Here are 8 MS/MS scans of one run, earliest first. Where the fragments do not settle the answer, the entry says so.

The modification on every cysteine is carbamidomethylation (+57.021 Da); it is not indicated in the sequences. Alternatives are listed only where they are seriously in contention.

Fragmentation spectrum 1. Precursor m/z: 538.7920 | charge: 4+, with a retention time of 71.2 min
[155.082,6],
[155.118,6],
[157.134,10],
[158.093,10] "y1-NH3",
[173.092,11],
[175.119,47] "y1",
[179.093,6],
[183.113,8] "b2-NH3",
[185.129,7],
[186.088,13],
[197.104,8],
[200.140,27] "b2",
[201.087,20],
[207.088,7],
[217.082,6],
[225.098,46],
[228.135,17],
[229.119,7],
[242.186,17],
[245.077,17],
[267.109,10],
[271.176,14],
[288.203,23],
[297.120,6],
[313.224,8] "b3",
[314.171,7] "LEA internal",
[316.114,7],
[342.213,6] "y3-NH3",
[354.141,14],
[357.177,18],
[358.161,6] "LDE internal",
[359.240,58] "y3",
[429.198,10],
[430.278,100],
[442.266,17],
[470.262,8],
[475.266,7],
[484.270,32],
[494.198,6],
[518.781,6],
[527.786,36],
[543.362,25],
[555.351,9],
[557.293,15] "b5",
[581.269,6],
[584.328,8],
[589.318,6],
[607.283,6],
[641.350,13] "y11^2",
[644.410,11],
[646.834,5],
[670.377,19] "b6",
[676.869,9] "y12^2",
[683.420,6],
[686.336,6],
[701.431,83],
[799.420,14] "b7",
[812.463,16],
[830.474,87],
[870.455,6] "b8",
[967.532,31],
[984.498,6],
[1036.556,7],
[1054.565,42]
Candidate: AKLDELEAALHQSKEELAR with an M+1 precursor [near certain, 98%]
Cleavages seen: 8 of 18
Order taken from the database: A1-K2, D4-E5, A9-E16, L17-A18

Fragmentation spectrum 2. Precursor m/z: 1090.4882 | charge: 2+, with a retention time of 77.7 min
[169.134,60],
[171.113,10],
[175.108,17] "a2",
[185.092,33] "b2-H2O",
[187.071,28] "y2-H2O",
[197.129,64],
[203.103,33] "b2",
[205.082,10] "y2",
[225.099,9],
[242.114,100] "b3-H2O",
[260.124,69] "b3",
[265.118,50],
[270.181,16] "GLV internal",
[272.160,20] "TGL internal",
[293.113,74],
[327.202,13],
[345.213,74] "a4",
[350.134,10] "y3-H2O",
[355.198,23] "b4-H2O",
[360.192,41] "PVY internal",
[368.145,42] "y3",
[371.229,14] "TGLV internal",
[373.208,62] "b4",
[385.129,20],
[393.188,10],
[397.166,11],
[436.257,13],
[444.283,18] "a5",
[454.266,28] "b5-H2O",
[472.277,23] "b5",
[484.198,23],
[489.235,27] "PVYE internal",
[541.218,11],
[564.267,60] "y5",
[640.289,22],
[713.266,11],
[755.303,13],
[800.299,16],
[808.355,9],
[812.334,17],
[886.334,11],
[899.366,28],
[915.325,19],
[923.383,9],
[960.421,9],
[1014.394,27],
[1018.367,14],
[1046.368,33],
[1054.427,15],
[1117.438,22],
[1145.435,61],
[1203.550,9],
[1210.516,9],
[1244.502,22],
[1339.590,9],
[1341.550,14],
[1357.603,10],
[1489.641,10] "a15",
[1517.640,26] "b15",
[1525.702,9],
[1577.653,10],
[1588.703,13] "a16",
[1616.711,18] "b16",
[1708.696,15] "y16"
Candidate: TTGLVCDSGDGVSHMVPVYEG [very likely, 90%]
Cleavages seen: 8 of 20
Order taken from the database: C6-M15, P17-V18, E20-G21

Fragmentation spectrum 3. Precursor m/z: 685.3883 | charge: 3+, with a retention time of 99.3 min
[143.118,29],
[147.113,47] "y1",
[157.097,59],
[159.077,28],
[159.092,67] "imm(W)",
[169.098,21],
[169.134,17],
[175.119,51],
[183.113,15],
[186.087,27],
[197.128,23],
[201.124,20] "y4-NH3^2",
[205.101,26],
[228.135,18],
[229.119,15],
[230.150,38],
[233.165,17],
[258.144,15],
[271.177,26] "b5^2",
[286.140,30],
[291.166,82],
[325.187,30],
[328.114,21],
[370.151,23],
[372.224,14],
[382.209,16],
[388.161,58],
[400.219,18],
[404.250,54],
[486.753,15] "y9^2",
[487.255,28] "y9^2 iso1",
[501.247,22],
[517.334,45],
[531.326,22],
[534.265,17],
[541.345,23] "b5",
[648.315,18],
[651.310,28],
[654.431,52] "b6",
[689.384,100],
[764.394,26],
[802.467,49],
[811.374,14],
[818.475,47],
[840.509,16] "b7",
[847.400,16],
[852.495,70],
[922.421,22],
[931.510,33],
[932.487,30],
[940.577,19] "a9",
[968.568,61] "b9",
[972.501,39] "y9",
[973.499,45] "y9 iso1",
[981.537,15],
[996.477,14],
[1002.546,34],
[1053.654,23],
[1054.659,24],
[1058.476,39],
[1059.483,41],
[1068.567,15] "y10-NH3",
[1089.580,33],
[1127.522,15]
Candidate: RTGLIIWAGLPDDVQASLK with an M+1 precursor [likely, 80%]

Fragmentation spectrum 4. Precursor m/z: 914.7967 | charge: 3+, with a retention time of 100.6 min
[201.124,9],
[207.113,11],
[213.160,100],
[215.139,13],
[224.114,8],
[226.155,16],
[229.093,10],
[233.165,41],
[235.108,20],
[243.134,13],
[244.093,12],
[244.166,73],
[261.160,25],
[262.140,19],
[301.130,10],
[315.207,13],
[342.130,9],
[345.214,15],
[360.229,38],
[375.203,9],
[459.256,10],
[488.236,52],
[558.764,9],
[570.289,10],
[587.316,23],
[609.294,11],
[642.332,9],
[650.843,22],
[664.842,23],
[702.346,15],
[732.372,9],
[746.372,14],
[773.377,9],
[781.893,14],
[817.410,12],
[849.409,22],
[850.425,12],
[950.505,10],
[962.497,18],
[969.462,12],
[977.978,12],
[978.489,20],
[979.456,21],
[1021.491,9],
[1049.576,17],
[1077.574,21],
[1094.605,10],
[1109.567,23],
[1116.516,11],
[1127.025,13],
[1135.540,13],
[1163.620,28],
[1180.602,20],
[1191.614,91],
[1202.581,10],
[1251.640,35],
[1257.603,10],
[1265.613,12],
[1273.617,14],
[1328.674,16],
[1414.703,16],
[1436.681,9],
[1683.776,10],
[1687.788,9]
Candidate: no peptide assigned

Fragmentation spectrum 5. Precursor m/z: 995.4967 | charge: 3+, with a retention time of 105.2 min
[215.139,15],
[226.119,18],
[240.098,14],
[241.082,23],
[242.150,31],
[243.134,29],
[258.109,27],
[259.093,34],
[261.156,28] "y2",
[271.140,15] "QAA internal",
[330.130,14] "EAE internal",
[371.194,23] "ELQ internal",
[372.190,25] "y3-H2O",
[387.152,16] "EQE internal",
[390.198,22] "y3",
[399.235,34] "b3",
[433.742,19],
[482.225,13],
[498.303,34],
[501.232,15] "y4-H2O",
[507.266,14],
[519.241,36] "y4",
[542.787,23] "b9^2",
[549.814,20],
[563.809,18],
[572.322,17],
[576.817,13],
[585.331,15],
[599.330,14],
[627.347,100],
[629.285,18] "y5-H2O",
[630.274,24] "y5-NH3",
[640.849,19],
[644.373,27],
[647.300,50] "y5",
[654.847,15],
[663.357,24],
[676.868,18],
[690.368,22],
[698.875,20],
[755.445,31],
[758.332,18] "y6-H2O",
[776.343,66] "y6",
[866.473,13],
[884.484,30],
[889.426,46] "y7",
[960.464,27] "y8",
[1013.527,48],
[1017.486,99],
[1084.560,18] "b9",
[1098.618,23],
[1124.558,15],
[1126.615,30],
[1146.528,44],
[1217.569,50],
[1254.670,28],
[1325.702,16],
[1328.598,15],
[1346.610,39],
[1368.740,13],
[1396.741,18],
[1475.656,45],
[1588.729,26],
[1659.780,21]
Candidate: RLEAEKDELQAALE(me)E(me)AEAALEQEENK [long shot, 10%] / RLEAEKDELQAALE(me)EAE(me)AALEQEENK [long shot, 10%] / RLEAEKDELQAALEE(me)AE(me)AALEQEENK [long shot, 10%]
Positional isomers that this scan does not fully resolve.

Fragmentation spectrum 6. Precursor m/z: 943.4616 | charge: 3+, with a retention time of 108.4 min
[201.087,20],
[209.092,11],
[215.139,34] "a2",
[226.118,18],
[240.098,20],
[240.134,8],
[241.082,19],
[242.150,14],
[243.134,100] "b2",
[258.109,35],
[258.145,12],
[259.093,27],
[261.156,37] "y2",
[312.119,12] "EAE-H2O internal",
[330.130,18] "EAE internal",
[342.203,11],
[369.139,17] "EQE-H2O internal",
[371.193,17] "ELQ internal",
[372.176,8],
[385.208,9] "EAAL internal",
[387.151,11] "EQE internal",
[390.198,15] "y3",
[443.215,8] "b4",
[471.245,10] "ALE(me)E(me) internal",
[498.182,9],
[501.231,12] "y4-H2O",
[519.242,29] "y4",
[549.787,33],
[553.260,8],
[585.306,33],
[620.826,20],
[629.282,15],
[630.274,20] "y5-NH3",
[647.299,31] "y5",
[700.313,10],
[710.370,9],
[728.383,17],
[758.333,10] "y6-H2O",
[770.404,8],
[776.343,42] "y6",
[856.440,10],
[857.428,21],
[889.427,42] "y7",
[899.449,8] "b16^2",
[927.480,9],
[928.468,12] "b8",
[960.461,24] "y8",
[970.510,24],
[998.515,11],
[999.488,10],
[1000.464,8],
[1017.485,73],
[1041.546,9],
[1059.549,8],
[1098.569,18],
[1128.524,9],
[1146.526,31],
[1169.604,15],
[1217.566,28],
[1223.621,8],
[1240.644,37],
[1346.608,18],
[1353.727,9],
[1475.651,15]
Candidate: LEAEKDELQAALE(me)E(me)AEAALEQEENK [long shot, 10%] / LEAEKDELQAALE(me)EAE(me)AALEQEENK [long shot, 10%] / LEAEKDELQAALEE(me)AE(me)AALEQEENK [long shot, 10%]
Positional isomers that this scan does not fully resolve.

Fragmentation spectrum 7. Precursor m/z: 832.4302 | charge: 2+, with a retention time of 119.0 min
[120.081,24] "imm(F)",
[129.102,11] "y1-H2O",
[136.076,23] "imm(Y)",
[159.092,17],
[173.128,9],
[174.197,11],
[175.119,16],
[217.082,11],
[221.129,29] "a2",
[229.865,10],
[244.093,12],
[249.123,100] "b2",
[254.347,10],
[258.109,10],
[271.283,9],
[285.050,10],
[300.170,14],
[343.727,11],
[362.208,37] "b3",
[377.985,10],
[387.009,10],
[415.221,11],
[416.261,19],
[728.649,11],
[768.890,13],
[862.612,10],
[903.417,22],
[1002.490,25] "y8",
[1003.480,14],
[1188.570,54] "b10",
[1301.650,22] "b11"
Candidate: TFLNKGYYSNLQSK with an M+1 precursor [likely, 70%]

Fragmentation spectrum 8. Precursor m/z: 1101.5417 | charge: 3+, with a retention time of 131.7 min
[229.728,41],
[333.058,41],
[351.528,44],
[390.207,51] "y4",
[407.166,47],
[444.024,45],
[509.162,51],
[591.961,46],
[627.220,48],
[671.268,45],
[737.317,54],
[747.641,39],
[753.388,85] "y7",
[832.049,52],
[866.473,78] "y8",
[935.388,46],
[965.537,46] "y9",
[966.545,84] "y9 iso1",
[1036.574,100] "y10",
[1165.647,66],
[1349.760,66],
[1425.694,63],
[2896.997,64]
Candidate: MTQIMFETFSCPAM(ox)YVAIQAVLSLYASGR with an M+1 precursor [long shot, 25%] / MTQIM(ox)FETFSCPAMYVAIQAVLSLYASGR with an M+1 precursor [long shot, 25%] / M(ox)TQIMFETFSCPAMYVAIQAVLSLYASGR with an M+1 precursor [long shot, 5%]
Positional isomers that this scan does not fully resolve.

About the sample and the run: Sample conditions: organism: Pleuromamma xiphias; material: whole body (single copepod); setting: open ocean, subtropical Atlantic, plankton tow. Proteolysis: trypsin. Fragment spectra were generated by HCD and measured on Q Exactive.